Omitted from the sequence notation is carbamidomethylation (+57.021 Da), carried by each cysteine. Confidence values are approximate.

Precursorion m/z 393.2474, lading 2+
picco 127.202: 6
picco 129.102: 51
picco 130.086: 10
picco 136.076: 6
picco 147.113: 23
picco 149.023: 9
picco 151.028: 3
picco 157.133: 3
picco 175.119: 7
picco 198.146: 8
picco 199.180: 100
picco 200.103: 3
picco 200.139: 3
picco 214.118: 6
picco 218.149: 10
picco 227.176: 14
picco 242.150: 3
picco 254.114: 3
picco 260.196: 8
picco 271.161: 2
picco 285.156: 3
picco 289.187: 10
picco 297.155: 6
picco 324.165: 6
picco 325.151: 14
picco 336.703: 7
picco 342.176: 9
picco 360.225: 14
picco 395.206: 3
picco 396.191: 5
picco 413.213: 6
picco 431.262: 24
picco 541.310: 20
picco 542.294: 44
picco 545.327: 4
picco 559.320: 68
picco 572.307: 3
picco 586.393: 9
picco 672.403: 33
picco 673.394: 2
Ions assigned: y1-H2O = 129.102; y1-NH3 = 130.086; y1 = 147.113; a2 = 199.180; int QA = 200.103; y2-H2O = 200.139; int AAA = 214.118; y2 = 218.149; b2 = 227.176; int IQ = 242.150; int AAAA = 285.156; y3 = 289.187; y7++ = 336.703; int QAAA = 342.176; y4 = 360.225; y5 = 431.262; y6-NH3 = 542.294; y6 = 559.320; y7 = 672.403
Shortlist: {"IIQAAAAK": "confident"}
PTMs: none
Chemical formula: C35H64N10O10
Matched intensity: 77%
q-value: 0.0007
Protein match: Retinal dehydrogenase 1 (ALDH1A1, A0A2B4RZJ7)
Location: 244-251

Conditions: In terms of species, the sample is from Stylophora pistillata. Sample details: material: whole body tissue; treatment: seawater pCO2 ~480 ppm (control); time: 62 days; medium: seawater at 28 C; method: Q Exactive HF, label-free. Digestion: trypsin. Fragmentation mode: HCD.